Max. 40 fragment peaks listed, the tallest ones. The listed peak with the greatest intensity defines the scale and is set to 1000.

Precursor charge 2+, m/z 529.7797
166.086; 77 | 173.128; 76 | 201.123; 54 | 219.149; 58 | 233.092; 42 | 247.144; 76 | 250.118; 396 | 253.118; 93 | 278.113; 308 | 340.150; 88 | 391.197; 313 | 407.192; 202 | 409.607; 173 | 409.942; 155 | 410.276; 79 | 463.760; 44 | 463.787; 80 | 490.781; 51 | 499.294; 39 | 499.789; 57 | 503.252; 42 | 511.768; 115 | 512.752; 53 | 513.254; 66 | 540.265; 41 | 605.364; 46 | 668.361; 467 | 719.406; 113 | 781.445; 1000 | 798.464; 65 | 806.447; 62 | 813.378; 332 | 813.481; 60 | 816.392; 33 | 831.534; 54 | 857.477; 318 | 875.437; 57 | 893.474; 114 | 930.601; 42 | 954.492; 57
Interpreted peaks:
166.086 y_1 +F
253.118 y_2 +S
340.150 y_3 +S
540.265 y_5 +SL
668.361 y_6 +K
781.445 y_7 +I
278.113 b_2 +NY
391.197 b_3 +I
719.406 b_6 +KSL
806.447 b_7 +S
893.474 b_8 +S
250.118 a_2
173.128 internal SL-CO
201.123 internal SL
Candidates, best first:
#1 NYIKSLSSF, confident
Modified residues: none | Elemental formula: C49H75N11O15 | Theoretical neutral mass: 1057.5444 Da | Mass error: +0.4 ppm | Backbone bonds with an ion: 6 of 8 | From protein: Serine/threonine-protein kinase SMG1 (SMG1, Q96Q15) | Residues: 1229-1237 | Measured neutral mass: 1057.545 Da | Residues whose order the peaks leave open: N1-Y2, S5-L6

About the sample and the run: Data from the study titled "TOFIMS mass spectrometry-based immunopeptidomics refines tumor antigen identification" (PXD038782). The sample derives from Homo sapiens. Recorded for this sample: extract: HLA ligand immunoaffinity purification; method: Orbitrap Fusion Lumos DDA. Digestion protocol: none (no protease). Acquired with CID fragmentation.